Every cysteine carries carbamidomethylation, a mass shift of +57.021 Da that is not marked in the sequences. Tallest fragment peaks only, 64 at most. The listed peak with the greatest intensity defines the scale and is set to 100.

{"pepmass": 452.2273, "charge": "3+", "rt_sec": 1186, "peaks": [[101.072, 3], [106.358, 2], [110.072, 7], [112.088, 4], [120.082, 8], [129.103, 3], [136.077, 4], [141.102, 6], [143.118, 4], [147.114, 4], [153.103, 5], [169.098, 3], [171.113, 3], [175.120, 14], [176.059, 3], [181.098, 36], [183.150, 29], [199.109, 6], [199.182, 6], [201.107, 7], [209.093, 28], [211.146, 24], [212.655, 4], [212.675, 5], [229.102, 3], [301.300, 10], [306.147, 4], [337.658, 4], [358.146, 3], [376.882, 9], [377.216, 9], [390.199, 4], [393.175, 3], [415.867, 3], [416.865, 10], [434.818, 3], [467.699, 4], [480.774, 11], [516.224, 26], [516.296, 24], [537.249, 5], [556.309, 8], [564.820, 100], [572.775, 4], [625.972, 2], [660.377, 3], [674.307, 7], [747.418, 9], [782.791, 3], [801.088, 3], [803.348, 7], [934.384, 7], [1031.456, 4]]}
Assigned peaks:
| m/z | ion |
|---|---|
| 175.120 | y1 +R |
| 377.216 | y3 +TT |
| 537.249 | y4 +C |
| 674.307 | y5 +H |
| 337.658 | y5²⁺ |
| 803.348 | y6 +E |
| 934.384 | y7 +M |
| 467.699 | y7²⁺ |
| 1031.456 | y8 +P |
| 516.224 | y8²⁺ |
| 572.775 | y9²⁺ +I |
| 211.146 | b2 +PL |
| 393.175 | y6-H2O²⁺ |
| 183.150 | a2 |
| 358.146 | int PME |
| 110.072 | immonium H |
| 112.088 | immonium R-NH3 |
Best hit: PLIPMEHCTTR (firm)
Modified residues: only the fixed ones
Calculated monoisotopic mass: 1353.6533 Da
Precursor error: +5.0 ppm
Intensity explained: 32%
Bond coverage: 8 of 10
Source protein: SPARC (SPARC, P09486)
Species: Homo sapiens
Termini: one end was not made by the enzyme
Order not fixed by the main ion series: P1-L2

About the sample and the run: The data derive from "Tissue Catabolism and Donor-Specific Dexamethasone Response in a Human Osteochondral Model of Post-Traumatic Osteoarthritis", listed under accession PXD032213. The sample was obtained from Homo sapiens. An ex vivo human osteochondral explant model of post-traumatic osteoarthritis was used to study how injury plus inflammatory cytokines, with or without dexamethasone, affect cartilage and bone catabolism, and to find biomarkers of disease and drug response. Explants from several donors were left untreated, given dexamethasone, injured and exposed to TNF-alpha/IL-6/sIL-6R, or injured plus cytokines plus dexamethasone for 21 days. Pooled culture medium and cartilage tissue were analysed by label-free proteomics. Conditions of this sample: material: explant culture medium; clinical group: normal (Collins grade 0-1); treatment: no treatment; time: pooled medium days 3-21; medium: low-glucose phenol red-free DMEM. Proteins were proteolysed with trypsin. Acquisition: HCD on Q Exactive HF-X.